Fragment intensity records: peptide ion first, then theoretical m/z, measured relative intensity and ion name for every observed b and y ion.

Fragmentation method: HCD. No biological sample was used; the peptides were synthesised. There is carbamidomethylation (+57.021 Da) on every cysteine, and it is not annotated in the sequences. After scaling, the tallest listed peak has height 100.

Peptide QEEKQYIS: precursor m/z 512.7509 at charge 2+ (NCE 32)
106.050[89] <y(1)>
219.134[67] <y(2)>
258.108[36] <b(2)>
387.151[25] <b(3)>
403.688[17] <b(6)++>
515.246[53] <b(4)>
638.351[14] <y(5)>
643.305[42] <b(5)>
806.368[100] <b(6)>

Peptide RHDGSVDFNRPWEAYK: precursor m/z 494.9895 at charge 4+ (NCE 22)
205.101[12] <b(3)++>
233.611[12] <b(4)++>
277.128[25] <b(5)++>
326.662[25] <b(6)++>
384.175[25] <b(7)++>
532.270[12] <y(8)++>
553.248[25] <b(5)>
605.804[38] <y(9)++>
663.317[100] <y(10)++>
712.852[25] <y(11)++>

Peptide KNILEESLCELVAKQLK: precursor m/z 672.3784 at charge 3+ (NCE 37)
147.113[38] <y(1)>
260.197[19] <y(2)>
343.732[7] <y(6)++>
356.229[26] <b(3)>
388.255[39] <y(3)>
469.313[23] <b(4)>
516.350[47] <y(4)>
544.810[13] <y(9)++>
587.388[100] <y(5)>
601.352[6] <y(10)++>
644.868[10] <y(11)++>
686.456[79] <y(6)>
709.390[21] <y(12)++>
727.398[33] <b(6)>
773.911[14] <y(13)++>
799.540[51] <y(7)>
814.430[36] <b(7)>
830.453[25] <y(14)++>
927.515[29] <b(8)>
928.583[47] <y(8)>
1088.613[60] <y(9)>
1201.697[8] <y(10)>
1216.588[14] <b(10)>
1288.729[11] <y(11)>

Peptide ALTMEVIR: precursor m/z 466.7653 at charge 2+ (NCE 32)
175.119[31] <y(1)>
185.128[29] <b(2)>
286.176[9] <b(3)>
288.203[7] <y(2)>
387.271[15] <y(3)>
516.314[45] <y(4)>
647.354[44] <y(5)>
748.402[100] <y(6)>

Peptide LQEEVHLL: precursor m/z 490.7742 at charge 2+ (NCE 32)
132.102[14] <y(1)>
242.150[75] <b(2)>
245.186[20] <y(2)>
368.685[19] <b(6)++>
371.193[4] <b(3)>
382.245[92] <y(3)>
425.227[48] <b(7)++>
434.232[6] <y(7)++>
481.313[28] <y(4)>
500.235[4] <b(4)>
599.304[6] <b(5)>
610.356[28] <y(5)>
736.362[25] <b(6)>
739.398[100] <y(6)>
849.446[15] <b(7)>
867.457[25] <y(7)>

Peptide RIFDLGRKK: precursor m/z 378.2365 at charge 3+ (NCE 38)
147.113[7] <y(1)>
244.669[2] <y(4)++>
270.192[61] <b(2)>
275.208[8] <y(2)>
301.211[11] <y(5)++>
417.261[40] <b(3)>
429.751[5] <b(7)++>
431.309[4] <y(3)>
488.330[78] <y(4)>
493.798[4] <b(8)++>
532.288[100] <b(4)>
601.414[17] <y(5)>
645.372[1] <b(5)>
702.393[3] <b(6)>
716.441[7] <y(6)>
863.510[1] <y(7)>

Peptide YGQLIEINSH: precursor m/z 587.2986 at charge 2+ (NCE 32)
156.077[71] <y(1)>
221.092[22] <b(2)>
243.109[38] <y(2)>
349.151[100] <b(3)>
356.685[3] <y(6)++>
357.152[46] <y(3)>
462.235[21] <b(4)>
470.236[43] <y(4)>
575.319[3] <b(5)>
599.278[78] <y(5)>
712.362[76] <y(6)>
825.446[45] <y(7)>
953.505[4] <y(8)>
1010.527[14] <y(9)>

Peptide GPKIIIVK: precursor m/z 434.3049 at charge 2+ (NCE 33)
147.113[100] <y(1)>
155.081[14] <b(2)>
246.181[25] <y(2)>
283.176[20] <b(3)>
359.265[11] <y(3)>
396.261[33] <b(4)>
405.794[6] <y(7)++>
472.349[12] <y(4)>
509.345[51] <b(5)>
585.433[12] <y(5)>
622.429[49] <b(6)>
713.528[10] <y(6)>
721.497[16] <b(7)>